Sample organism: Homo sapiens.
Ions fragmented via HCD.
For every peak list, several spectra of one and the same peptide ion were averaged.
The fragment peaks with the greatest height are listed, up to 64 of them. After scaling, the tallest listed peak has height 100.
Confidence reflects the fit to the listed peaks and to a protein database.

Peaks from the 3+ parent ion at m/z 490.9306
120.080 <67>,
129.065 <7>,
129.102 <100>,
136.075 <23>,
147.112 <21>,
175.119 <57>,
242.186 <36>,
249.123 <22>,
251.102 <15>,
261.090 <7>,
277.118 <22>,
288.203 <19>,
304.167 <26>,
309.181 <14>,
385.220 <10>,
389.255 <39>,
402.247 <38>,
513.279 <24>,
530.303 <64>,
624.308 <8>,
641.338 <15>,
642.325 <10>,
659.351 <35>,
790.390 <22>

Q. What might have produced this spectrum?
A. QEERLREQNLR (99%)

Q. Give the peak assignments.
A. {"175.12": "y1", "288.20": "y2", "385.22": "y3-NH3", "402.25": "y3", "513.28": "y4-NH3", "530.30": "y4", "641.34": "y5-H2O", "642.33": "y5-NH3", "659.35": "y5"}